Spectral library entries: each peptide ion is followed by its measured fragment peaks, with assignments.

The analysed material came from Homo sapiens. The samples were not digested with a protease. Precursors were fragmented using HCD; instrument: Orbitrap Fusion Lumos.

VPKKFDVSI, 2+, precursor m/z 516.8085
120.081	339 F immonium
129.102	1105
132.102	1560 y1
136.076	405
169.134	701 a2
173.128	839
187.108	455 int VS
197.128	635 b2
201.123	496 y2-H2O
219.134	3374 y2
226.155	667 int PK
358.210	1294 b6²⁺
392.720	693
401.726	3466
403.218	495
410.732	362
418.747	345 y7²⁺
437.264	326
444.270	310
451.261	870 b8²⁺
457.785	351
458.267	851 y8-H2O²⁺
460.266	575
467.274	9999 y8²⁺
507.802	491 p-H2O²⁺
508.315	337
582.267	929
616.345	438 int PKKFD
618.360	532
705.393	824
708.394	936 y6
715.414	2788 b6
802.446	2127
814.482	2311 b7
836.488	2252 y7
868.552	613
883.501	354 b8-H2O
901.517	1008 b8
919.527	316
933.540	2998 y8
Probability correct: 99%